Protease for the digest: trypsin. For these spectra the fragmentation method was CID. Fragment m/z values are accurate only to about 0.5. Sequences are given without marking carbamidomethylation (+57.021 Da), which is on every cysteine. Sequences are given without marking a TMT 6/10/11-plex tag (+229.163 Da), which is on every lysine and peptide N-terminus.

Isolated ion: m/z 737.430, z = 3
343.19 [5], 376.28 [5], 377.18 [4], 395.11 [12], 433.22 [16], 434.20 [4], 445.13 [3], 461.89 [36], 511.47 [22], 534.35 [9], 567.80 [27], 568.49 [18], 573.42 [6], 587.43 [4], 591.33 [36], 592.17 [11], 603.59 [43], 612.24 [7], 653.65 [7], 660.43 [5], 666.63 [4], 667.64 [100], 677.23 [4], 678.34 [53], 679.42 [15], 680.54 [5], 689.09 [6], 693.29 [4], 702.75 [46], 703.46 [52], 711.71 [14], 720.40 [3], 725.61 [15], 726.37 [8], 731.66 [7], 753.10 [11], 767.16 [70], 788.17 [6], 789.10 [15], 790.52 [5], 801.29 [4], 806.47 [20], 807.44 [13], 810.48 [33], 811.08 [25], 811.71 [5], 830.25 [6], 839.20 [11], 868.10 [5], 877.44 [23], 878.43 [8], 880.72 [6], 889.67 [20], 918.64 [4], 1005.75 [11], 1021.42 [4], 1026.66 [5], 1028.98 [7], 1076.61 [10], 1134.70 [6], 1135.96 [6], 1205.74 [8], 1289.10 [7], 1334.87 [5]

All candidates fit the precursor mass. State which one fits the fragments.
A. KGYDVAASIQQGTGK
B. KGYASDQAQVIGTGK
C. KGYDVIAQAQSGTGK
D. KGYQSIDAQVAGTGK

C, peptide KGYDVIAQAQSGTGK. b and y ion matches: 14 for A, 12 for B, 24 for C and 15 for D.

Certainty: 99%
Peaks accounted for: 376.28 -> y1 | 433.22 -> y2 | 534.35 -> y3 | 591.33 -> y4 | 678.34 -> y5 | 806.47 -> y6 | 877.44 -> y7 | 1076.61 -> y9 | 587.43 -> b1 | 461.89 -> b4^2 | 1021.42 -> b5 | 511.47 -> b5^2 | 1134.70 -> b6 | 567.80 -> b6^2 | 1205.74 -> b7 | 603.59 -> b7^2 | 667.64 -> b8^2 | 767.16 -> b10^2 | 810.48 -> b11^2 | 839.20 -> b12^2 | 889.67 -> b13^2 | 660.43 -> y5-18 | 790.52 -> b3-17 | 702.75 -> b9^2 or y12^2 | 434.20 -> y2 M+1 | 592.17 -> y4 M+1 | 679.42 -> y5 M+1 | 878.43 -> y7 M+1